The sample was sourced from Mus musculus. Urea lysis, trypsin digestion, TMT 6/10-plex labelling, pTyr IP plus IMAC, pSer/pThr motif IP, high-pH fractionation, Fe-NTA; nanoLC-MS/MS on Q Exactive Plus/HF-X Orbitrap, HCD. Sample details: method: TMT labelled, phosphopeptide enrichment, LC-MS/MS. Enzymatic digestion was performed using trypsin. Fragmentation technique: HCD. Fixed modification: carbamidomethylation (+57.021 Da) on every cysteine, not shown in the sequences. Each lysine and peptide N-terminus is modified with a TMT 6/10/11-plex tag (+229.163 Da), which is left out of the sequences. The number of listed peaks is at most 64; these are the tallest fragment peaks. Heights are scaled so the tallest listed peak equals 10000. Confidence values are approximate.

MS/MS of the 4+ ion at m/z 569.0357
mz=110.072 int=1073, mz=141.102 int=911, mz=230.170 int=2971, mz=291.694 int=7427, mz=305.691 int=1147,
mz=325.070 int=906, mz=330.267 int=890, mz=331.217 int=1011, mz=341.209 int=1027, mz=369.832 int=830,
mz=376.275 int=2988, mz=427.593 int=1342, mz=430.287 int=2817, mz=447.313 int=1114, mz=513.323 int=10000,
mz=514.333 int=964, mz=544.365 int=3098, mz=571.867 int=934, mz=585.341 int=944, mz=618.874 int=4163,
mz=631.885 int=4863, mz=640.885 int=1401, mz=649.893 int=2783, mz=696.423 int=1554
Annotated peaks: nothing assigned
Candidate: none found